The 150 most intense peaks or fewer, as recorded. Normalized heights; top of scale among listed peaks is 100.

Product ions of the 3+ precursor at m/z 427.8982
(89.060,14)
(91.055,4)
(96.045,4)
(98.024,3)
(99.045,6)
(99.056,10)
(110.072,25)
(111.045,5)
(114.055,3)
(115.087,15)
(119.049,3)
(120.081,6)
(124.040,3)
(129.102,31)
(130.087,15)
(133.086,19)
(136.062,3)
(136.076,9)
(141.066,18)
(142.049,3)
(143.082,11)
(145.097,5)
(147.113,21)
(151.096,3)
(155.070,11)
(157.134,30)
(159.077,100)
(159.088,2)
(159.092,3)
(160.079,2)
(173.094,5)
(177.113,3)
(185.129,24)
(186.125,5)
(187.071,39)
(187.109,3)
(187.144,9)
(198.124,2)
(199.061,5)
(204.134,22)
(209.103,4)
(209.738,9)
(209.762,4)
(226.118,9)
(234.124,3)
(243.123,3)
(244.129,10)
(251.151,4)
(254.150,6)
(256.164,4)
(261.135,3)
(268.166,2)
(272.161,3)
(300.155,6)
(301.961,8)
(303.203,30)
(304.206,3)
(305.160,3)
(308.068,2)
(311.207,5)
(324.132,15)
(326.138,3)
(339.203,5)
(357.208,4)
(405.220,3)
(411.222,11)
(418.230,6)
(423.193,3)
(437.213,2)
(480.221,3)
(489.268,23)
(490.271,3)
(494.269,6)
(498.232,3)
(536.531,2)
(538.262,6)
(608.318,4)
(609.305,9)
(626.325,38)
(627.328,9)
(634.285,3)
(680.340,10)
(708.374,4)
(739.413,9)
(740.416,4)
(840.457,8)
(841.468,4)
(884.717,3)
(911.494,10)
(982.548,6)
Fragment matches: y1 147.113, y2 204.134, y3 303.203, y4 418.230, y5 489.268, y6 626.325, y7 739.413, y8 840.457, y9 911.494, b2 187.071, b3 300.155, y1-H2O 129.102, y1-NH3 130.087, y2-H2O 186.125, y2-NH3 187.109, y6-H2O 608.318, y6-NH3 609.305, a2 159.077, a3 272.161, int. AA-CO 115.087, int. AA 143.082, int. AT-CO 145.097, int. AL-CO 157.134, int. AT 173.094, int. AL 185.129, int. HA 209.103, int. AAT-H2O 226.118, int. AAT 244.129, int. LH 251.151, int. ALA 256.164, int. HAD 324.132, int. LHAD 437.213, imm(H) 110.072, a2 iso1 160.079, y3 iso1 304.206, y5 iso1 490.271, y6 iso1 627.328, y7 iso1 740.416, y8 iso1 841.468
Candidates:
#1 DALAATLHADVGK (prob. 99%)
PTMs: none
Elemental formula: C55H92N16O19
Precursor error: +0.2 ppm

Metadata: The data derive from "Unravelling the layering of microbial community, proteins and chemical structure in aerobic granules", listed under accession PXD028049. Conditions of this sample: organism: microbial community (aerobic granular sludge); extract: cation exchange resin layer extraction, protein. The enzyme used for digestion was trypsin. Analysis was carried out on Q Exactive HF.